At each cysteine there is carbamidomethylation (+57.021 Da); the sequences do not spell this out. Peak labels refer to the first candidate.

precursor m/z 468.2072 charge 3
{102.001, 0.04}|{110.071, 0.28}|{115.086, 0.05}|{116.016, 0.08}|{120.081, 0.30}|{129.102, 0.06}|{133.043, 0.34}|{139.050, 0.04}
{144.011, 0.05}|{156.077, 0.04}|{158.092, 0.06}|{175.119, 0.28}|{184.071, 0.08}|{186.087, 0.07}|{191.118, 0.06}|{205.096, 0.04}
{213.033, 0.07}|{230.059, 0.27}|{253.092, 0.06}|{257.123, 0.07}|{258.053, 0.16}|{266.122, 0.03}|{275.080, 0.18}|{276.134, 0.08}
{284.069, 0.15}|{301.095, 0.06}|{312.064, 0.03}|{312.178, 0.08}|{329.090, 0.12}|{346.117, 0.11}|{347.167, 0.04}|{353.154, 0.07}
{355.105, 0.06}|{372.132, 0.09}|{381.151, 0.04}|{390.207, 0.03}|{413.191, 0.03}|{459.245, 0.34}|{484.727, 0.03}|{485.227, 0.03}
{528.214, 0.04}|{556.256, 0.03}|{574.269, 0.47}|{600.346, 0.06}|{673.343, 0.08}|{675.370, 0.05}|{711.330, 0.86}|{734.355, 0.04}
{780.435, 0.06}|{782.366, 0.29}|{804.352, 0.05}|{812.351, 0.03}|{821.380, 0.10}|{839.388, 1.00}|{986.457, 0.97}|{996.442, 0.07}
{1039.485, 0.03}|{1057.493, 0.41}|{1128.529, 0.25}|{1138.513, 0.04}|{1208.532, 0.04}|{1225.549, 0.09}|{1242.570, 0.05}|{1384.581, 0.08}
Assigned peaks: 175.119 (y1+) | 312.178 (y2+) | 459.245 (y3+) | 574.269 (y4+) | 711.330 (y5+) | 782.366 (y6+) | 839.388 (y7+) | 986.457 (y8+) | 1057.493 (y9+) | 1128.529 (y10+) | 1242.570 (y11+) | 275.080 (b2+) | 346.117 (b3+) | 158.092 (y1-NH3+) | 556.256 (y4-H2O+) | 347.167 (y5-H2O++) | 821.380 (y7-H2O+) | 484.727 (y8-H2O++) | 1039.485 (y9-H2O+) | 1225.549 (y11-NH3+) | 258.053 (b2-NH3+) | 329.090 (b3-NH3+) | 133.043 (a1+) | 186.087 (internal-NA) | 205.096 (internal-FG) | 253.092 (internal-HD) | 257.123 (internal-NAA) | 266.122 (internal-GAH) | 276.134 (internal-AFG) | 381.151 (internal-GAHD) | 413.191 (internal-FGAH) | 110.071 (H immonium) | 120.081 (F immonium)
Candidates, best first:
1. CNAAFGAHDFHR (99%)
Elemental formula: C60H83N21O17S; Monoisotopic mass: 1401.5997 Da; Intensity explained: 79%; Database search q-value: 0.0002; Neutral mass: 1401.600 Da

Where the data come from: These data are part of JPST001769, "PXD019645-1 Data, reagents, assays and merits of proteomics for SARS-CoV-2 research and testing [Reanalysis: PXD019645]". Proteolytic enzyme: trypsin. Instrument | Orbitrap Fusion Lumos.